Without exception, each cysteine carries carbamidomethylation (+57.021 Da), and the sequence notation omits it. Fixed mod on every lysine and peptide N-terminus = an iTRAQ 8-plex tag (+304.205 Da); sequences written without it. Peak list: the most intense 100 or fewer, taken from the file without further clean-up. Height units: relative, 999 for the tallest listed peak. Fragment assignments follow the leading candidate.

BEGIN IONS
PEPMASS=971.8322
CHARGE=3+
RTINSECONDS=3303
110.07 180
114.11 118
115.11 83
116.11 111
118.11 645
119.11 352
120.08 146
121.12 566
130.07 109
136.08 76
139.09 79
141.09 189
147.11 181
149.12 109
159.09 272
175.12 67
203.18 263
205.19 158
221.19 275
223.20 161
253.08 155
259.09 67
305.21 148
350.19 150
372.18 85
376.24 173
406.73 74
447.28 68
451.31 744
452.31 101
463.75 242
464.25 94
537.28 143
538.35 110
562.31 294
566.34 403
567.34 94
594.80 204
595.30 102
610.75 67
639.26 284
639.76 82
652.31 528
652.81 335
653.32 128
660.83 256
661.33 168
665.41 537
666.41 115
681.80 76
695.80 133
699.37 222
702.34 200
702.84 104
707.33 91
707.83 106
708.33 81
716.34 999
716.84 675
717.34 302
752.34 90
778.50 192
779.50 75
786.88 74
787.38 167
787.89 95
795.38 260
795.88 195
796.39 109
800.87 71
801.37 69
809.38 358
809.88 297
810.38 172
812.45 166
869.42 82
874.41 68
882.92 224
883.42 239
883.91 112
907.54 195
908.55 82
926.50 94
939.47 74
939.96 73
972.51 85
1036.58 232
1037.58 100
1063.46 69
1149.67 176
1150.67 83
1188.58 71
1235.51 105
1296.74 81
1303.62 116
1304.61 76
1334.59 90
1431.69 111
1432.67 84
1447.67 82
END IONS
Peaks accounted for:
- 451.31: y1
- 566.34: y2
- 665.41: y3
- 778.50: y4
- 907.54: y5
- 1036.58: y6
- 1149.67: y7
- 1296.74: y8
- 376.24: b1
- 447.28: b2
- 562.31: b3
- 699.37: b4
- 350.19: b4^2
- 812.45: b5
- 406.73: b5^2
- 926.50: b6
- 463.75: b6^2
- 537.28: b7^2
- 1188.58: b8
- 594.80: b8^2
- 1303.62: b9
- 652.31: b9^2
- 1431.69: b10
- 716.34: b10^2
- 809.38: b11^2
- 882.92: b12^2
- 939.47: b13^2
- 707.33: b10-18^2
- 707.83: b10-17^2
- 800.87: b11-17^2
- 874.41: b12-17^2
- 259.09: int. EE
- 372.18: int. LEE
- 110.07: immonium H
- 159.09: immonium W
- 114.11: reporter
- 115.11: reporter
- 116.11: reporter
- 118.11: reporter
- 119.11: reporter
- 121.12: reporter
- 452.31: y1 13C
- 464.25: b6^2 13C
- 567.34: y2 13C
- 595.30: b8^2 13C
- 652.81: b9^2 13C
- 653.32: b9^2 13C2
- 666.41: y3 13C
- 708.33: b10-17^2 13C
- 716.84: b10^2 13C
- 717.34: b10^2 13C2
- 779.50: y4 13C
- 801.37: b11-17^2 13C
- 809.88: b11^2 13C
- 810.38: b11^2 13C2
- 883.42: b12^2 13C
- 883.91: b12^2 13C2
- 908.55: y5 13C
- 1037.58: y6 13C
- 1150.67: y7 13C
Proposed peptides: {"AADHLNFDDQWFLEEIVDK": 0.99}
Modified residues: only the fixed ones; Elemental formula: C119[13C]14H197N31[15N]2O40; Precursor mass error: -2.0 ppm; Matched intensity: 71%; Source protein: Palmitoyl-protein thioesterase 1 (C7M84_011269, A0A423T1T1); Location: 153-171; Taxon: Penaeus vannamei; Neutral mass: 2912.475 Da; Specificity: one end was not made by the enzyme

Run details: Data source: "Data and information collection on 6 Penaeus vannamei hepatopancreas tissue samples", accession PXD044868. Sample species: Penaeus vannamei. Sample details: material: hepatopancreas; treatment: white spot syndrome virus infection; time: 12 h post infection. Protein digestion was performed with trypsin. The instrument in this experiment was Q Exactive HF.